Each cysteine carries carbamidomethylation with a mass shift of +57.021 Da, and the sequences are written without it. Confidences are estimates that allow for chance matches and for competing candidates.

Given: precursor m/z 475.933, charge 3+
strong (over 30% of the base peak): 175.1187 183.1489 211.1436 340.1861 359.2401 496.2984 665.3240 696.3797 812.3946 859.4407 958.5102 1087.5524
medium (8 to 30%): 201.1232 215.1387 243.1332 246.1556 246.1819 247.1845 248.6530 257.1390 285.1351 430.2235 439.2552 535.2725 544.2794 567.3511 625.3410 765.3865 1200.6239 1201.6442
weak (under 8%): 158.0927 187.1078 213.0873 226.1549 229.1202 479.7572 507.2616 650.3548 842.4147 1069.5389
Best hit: KPIEVYAEHLAR
Confidence: 0.99
Elemental formula: C65H104N18O18; Theoretical neutral mass: 1424.7776 Da; Cleavages seen: 10 of 11; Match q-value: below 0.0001; Protein: Transposase IS1088 (tnpA, Q1LB62); Residues: 322-333; Taxon: Cupriavidus metallidurans; Neutral mass: 1424.777 Da; Order not shown by the fragments: K1-P2
Annotated peaks: 175.1187 y1, 246.1556 y2, 359.2401 y3, 496.2984 y4, 248.6530 y4^2+, 625.3410 y5, 696.3797 y6, 859.4407 y7, 430.2235 y7^2+, 958.5102 y8, 479.7572 y8^2+, 1087.5524 y9, 544.2794 y9^2+, 226.1549 b2, 567.3511 b5, 158.0927 y1-NH3, 842.4147 y7-NH3, 1069.5389 y9-H2O, 535.2725 y9-H2O^2+, 183.1489 PI-CO internal, 201.1232 EV-CO internal, 211.1436 PI internal, 215.1387 IE-CO internal, 229.1202 EV internal, 243.1332 IE internal, 340.1861 PIE internal, 439.2552 PIEV internal

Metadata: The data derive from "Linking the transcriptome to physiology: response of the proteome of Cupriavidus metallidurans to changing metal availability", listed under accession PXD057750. The origin of the sample is Cupriavidus metallidurans CH34. Sample details: medium: Tris-buffered mineral salt medium with sodium gluconate. Digestion was done with trypsin. Instrument: Orbitrap Exploris 480 (fragmentation by HCD).